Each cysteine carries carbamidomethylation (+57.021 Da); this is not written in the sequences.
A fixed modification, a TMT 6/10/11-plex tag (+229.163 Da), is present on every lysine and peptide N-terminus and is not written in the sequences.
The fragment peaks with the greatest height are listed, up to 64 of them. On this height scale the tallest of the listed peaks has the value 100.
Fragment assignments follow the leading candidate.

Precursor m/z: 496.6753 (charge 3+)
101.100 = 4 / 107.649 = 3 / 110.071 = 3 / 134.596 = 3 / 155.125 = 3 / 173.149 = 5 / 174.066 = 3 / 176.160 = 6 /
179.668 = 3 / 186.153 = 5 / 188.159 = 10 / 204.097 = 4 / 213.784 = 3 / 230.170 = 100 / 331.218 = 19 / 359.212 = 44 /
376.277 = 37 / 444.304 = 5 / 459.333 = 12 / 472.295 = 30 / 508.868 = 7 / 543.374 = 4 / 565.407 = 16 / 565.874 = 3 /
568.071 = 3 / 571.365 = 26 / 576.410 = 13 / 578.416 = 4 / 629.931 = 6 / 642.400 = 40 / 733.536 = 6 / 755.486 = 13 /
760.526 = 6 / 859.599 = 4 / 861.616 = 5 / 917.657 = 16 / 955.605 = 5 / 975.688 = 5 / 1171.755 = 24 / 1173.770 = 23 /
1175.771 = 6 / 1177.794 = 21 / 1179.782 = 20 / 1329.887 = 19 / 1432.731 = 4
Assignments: 376.277 y1, 733.536 y2, 917.657 y4, 459.333 y4^2, 508.868 y5^2, 565.407 y6^2, 359.212 b1, 472.295 b2, 571.365 b3, 642.400 b4, 755.486 b5, 331.218 a1, 444.304 a2, 543.374 a3, 230.170 intact tag
Assignment: ELVAIKK, very weak; else EIVAIKK, very weak; else ELVALKK, very weak; else EIVALKK, very weak
Measured neutral mass: 1487.004 Da

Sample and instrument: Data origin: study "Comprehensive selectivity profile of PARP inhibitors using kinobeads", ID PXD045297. organism=Homo sapiens. Recorded for this sample: material: lysate mix of HEK293, K-562, HepG2 cells and placenta; method: kinobeads pull-down, TMT labelled. The digestion used trypsin.